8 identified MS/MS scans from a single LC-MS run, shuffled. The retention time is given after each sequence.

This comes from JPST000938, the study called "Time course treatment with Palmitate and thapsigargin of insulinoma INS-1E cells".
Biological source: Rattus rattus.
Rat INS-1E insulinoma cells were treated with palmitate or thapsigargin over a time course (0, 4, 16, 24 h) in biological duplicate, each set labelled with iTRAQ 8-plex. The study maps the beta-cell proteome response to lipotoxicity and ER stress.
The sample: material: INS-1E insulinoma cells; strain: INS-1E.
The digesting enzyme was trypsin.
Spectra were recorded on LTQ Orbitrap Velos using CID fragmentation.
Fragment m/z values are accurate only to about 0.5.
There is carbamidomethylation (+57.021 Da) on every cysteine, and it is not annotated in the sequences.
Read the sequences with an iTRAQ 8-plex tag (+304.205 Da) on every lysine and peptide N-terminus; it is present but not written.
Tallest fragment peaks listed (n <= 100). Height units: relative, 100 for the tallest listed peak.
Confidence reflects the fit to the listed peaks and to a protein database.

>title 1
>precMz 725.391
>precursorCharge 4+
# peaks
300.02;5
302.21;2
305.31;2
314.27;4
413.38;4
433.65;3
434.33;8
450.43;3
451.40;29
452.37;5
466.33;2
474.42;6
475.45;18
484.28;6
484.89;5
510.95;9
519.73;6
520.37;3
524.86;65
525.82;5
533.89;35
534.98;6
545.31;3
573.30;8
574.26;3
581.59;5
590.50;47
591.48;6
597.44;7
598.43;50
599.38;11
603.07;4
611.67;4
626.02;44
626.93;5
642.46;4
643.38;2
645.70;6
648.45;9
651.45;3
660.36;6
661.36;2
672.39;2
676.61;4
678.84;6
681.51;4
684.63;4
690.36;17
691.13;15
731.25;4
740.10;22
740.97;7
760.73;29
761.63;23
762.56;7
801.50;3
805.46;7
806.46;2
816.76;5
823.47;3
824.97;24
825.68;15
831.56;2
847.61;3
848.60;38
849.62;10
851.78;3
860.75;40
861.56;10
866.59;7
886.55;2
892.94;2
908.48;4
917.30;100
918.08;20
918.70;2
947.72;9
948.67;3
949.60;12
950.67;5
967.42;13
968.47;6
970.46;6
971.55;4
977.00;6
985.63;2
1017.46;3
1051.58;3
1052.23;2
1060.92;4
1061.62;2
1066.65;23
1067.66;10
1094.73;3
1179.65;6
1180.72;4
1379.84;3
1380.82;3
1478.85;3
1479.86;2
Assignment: ETLAM[Oxidation]TVLAEVPTQM[Oxidation]VSYFK 0.99
Fragment ions: 434.33 b1; 451.40 y1; 452.37 y1 13C; 533.89 b7++; 590.50 b8++; 598.43 y2; 599.38 y2 13C; 626.02 b9++; 648.45 b3; 690.36 b10++; 740.10 b11++; 760.73 y10++; 824.97 y11++; 831.56 y4-NH3; 848.60 y4; 849.62 y4 13C; 860.75 y12++; 866.59 b5; 917.30 y13++; 947.72 y5; 948.67 y5 13C; 949.60 b6-H2O; 950.67 b6-H2O 13C; 967.42 b6 or b15-H2O++; 1066.65 b7; 1067.66 b7 13C; 1094.73 y6; 1179.65 b8; 1180.72 b8 13C; 1379.84 b10; 1380.82 b10 13C; 1478.85 b11; 1479.86 b11 13C
Eluted at 62.4 min

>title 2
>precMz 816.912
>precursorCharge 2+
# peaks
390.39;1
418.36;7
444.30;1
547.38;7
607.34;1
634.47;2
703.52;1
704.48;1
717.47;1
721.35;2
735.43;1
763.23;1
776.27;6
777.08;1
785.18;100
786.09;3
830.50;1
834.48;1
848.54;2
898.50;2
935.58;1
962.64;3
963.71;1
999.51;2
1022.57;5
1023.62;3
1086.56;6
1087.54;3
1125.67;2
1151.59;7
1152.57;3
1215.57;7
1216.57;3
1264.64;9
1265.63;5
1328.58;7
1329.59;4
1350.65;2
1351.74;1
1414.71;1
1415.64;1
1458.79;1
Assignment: LESTLNYGM[Oxidation]ER 0.99
Fragment ions: 390.39 a1; 418.36 b1; 547.38 b2; 717.47 b4-H2O; 785.18 y6; 786.09 y6 13C; 830.50 b5-H2O; 848.54 b5; 962.64 b6; 963.71 b6 13C; 1086.56 y9; 1087.54 y9 13C; 1125.67 b7; 1215.57 y10; 1216.57 y10 13C; 1458.79 b10
Eluted at 44.4 min

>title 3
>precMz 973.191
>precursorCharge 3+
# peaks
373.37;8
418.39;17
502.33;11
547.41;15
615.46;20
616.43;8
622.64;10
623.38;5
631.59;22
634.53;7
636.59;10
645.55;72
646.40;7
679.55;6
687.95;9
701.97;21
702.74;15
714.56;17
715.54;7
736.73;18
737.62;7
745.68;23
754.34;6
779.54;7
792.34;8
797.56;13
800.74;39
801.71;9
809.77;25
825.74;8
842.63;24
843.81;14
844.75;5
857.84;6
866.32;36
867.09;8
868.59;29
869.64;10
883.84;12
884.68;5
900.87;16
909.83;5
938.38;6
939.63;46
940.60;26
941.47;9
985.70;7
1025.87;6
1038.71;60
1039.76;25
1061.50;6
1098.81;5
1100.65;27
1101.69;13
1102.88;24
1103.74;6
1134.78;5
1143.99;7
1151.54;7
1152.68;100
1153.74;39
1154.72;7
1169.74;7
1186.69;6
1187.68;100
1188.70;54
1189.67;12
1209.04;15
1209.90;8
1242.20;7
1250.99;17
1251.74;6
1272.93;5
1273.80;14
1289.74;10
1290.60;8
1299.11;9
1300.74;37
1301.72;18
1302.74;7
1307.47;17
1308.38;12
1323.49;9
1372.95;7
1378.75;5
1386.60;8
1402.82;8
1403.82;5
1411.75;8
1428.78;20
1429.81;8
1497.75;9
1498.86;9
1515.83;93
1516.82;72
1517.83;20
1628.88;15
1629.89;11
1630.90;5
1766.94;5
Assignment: IESYAAVNHISQLSEEQVLEVVR 0.99
Fragment ions: 373.37 y3; 418.39 b1; 502.33 y4; 547.41 b2; 615.46 y5; 634.53 b3; 645.55 b9++; 714.56 y6; 715.54 y6 13C; 745.68 b11++; 779.54 b4-H2O; 797.56 b4; 800.74 b12-H2O++; 809.77 b12++; 842.63 y7; 843.81 y7 13C; 866.32 b13++; 868.59 b5; 869.64 b5 13C; 883.84 y15++; 909.83 b14++; 939.63 b6; 1025.87 y18++; 1038.71 b16++ or b7; 1100.65 y9; 1101.69 y9 13C; 1102.88 b17++; 1152.68 b8; 1153.74 b8 13C; 1169.74 y10-H2O; 1187.68 y10; 1188.70 y10 13C; 1209.04 b19++; 1250.99 y22++; 1289.74 b9; 1290.60 b9 13C; 1300.74 y11; 1301.72 y11 13C; 1402.82 b10; 1403.82 b10 13C; 1411.75 y12-NH3; 1428.78 y12; 1429.81 y12 13C; 1515.83 y13; 1516.82 y13 13C; 1628.88 y14; 1629.89 y14 13C
Eluted at 60.1 min

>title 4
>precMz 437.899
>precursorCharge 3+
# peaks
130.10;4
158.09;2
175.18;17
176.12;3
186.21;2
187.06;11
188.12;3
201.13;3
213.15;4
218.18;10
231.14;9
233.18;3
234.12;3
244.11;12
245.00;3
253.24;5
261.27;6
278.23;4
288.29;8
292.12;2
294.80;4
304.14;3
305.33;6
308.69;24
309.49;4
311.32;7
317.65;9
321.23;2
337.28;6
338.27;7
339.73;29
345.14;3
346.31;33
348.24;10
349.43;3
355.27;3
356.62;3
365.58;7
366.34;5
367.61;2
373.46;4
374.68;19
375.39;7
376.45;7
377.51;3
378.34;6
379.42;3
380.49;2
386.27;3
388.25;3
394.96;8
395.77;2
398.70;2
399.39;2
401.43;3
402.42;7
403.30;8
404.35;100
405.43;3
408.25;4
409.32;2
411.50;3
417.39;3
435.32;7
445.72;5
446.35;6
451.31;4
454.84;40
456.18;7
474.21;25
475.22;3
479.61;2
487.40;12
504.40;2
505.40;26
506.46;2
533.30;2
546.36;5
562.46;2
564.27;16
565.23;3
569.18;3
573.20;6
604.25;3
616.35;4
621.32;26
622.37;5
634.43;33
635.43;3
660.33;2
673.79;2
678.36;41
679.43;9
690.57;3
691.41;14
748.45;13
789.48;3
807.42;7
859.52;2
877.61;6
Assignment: VTEGGEPYR 0.99
Fragment ions: 175.18 y1; 218.18 y3++; 338.27 y2; 339.73 y6++; 346.31 b4++; 374.68 b5++; 404.35 b1 or y7++; 435.32 y3; 454.84 y8++; 487.40 b2-H2O; 505.40 b2; 506.46 b2 13C; 564.27 y4; 565.23 y4 13C; 616.35 b3-H2O; 621.32 y5; 622.37 y5 13C; 634.43 b3; 635.43 b3 13C; 678.36 y6; 679.43 y6 13C; 691.41 b4; 748.45 b5; 807.42 y7
Eluted at 20.7 min

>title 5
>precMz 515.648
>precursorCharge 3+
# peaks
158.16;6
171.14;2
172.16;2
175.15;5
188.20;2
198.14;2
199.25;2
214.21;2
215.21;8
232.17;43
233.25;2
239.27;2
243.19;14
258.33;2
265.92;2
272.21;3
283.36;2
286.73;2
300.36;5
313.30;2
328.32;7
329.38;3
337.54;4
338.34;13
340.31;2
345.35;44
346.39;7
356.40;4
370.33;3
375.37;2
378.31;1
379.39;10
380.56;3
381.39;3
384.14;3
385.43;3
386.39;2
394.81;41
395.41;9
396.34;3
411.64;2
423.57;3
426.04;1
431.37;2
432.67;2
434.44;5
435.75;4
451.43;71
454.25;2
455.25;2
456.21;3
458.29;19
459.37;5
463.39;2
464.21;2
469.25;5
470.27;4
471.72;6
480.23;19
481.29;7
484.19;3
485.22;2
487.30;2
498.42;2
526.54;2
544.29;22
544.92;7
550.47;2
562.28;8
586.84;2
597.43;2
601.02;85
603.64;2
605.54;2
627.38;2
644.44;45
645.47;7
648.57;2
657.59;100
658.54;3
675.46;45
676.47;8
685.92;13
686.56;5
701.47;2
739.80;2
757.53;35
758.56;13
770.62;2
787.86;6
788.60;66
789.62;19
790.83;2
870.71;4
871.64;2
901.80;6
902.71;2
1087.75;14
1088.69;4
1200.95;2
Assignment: EQLILEGLLGR 0.99
Fragment ions: 158.16 y1-NH3; 175.15 y1; 215.21 y2-NH3; 232.17 y2; 338.34 b3++; 345.35 y3; 379.39 y7++; 394.81 b4++; 434.44 b1; 435.75 y8++; 451.43 b5++; 458.29 y4; 459.37 y4 13C; 544.29 b7++ or b2-H2O; 562.28 b2; 601.02 b8++; 644.44 y6; 645.47 y6 13C; 657.59 b9++; 675.46 b3; 676.47 b3 13C; 685.92 b10++; 757.53 y7; 758.56 y7 13C; 770.62 b4-H2O; 788.60 b4; 789.62 b4 13C; 870.71 y8; 871.64 y8 13C; 901.80 b5; 902.71 b5 13C; 1087.75 b7; 1088.69 b7 13C
Eluted at 62.4 min

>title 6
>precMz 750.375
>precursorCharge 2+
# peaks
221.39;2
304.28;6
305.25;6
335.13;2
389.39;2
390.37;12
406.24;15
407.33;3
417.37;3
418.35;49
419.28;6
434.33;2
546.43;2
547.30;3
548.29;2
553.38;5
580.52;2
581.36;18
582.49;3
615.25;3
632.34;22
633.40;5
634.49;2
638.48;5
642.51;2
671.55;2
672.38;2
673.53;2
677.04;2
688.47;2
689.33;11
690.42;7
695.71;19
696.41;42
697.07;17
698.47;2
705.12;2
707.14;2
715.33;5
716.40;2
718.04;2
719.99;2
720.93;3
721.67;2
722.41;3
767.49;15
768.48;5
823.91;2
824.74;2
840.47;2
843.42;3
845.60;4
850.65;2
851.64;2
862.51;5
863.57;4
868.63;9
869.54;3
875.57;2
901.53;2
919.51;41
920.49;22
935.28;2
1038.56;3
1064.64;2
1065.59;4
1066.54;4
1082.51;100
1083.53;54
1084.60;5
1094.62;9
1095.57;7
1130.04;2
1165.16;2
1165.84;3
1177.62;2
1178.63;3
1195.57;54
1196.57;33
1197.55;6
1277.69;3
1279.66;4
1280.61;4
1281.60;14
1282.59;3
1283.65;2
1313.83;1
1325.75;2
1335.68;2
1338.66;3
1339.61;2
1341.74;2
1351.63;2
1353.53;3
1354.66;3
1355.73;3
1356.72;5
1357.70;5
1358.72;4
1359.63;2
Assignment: IYGETPEACR 0.99
Fragment ions: 390.37 a1; 406.24 y3; 407.33 y3 13C; 418.35 b1; 419.28 b1 13C; 553.38 a2; 581.36 b2; 582.49 b2 13C; 615.25 y5-NH3; 632.34 y5; 633.40 y5 13C; 638.48 b3; 715.33 y6-H2O; 767.49 b4; 768.48 b4 13C; 862.51 y7; 868.63 b5; 869.54 b5 13C; 919.51 y8; 920.49 y8 13C; 1082.51 y9; 1083.53 y9 13C; 1094.62 b7; 1095.57 b7 13C; 1325.75 b9
Eluted at 33.2 min

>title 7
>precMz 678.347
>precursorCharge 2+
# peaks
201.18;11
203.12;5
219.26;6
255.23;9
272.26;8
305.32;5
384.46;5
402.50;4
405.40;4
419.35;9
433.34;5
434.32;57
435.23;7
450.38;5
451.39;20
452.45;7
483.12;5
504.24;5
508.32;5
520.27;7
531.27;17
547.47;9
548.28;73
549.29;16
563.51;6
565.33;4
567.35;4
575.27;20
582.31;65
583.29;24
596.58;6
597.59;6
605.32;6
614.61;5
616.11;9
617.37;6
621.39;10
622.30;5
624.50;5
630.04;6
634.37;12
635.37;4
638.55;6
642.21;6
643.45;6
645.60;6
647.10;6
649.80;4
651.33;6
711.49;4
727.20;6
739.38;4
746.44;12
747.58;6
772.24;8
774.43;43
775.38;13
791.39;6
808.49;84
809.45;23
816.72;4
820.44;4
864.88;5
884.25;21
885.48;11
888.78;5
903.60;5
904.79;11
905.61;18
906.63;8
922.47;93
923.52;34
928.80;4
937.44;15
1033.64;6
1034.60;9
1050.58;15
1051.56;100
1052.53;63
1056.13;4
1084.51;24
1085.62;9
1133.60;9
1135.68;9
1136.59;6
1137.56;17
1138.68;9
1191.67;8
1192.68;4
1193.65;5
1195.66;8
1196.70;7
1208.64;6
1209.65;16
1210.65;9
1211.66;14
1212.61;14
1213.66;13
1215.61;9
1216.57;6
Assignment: ENPEYFPR 0.99
Fragment ions: 255.23 y2-NH3; 272.26 y2; 419.35 y3; 434.32 b1; 435.23 b1 13C; 520.27 a2; 531.27 b2-NH3; 548.28 b2; 549.29 b2 13C; 565.33 y4-NH3; 582.31 y4; 583.29 y4 13C; 617.37 a3; 711.49 y5; 746.44 a4; 774.43 b4; 775.38 b4 13C; 791.39 y6-NH3; 808.49 y6; 809.45 y6 13C; 922.47 y7; 923.52 y7 13C; 937.44 b5; 1084.51 b6; 1085.62 b6 13C
Eluted at 36.6 min

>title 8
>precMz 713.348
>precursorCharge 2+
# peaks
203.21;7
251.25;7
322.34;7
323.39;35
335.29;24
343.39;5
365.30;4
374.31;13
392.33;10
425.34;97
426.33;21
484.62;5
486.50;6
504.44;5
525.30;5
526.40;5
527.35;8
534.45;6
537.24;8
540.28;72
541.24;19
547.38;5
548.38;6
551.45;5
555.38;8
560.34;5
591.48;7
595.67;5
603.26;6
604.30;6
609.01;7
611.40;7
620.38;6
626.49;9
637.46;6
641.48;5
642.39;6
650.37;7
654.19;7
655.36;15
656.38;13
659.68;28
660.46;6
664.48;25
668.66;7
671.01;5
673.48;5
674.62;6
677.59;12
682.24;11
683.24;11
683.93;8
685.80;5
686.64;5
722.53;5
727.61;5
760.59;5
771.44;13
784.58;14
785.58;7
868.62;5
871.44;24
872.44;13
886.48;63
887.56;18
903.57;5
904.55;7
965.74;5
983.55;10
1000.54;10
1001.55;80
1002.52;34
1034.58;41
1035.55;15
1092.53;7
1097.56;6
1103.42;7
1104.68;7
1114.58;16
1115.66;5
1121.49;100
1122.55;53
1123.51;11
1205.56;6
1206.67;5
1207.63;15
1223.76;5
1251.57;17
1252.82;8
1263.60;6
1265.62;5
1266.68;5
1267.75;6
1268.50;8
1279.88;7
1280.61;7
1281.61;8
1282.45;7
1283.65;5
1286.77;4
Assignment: SYSEDDIHR 0.99
Fragment ions: 392.33 b1; 425.34 y3; 426.33 y3 13C; 527.35 a2; 537.24 b2-H2O; 540.28 y4; 541.24 y4 13C; 555.38 b2; 626.49 b8++; 637.46 y5-H2O; 642.39 b3; 655.36 y5; 771.44 b4; 784.58 y6; 785.58 y6 13C; 871.44 y7; 872.44 y7 13C; 886.48 b5; 887.56 b5 13C; 983.55 b6-H2O; 1001.55 b6; 1002.52 b6 13C; 1034.58 y8; 1035.55 y8 13C; 1114.58 b7; 1115.66 b7 13C; 1251.57 b8
Eluted at 14.3 min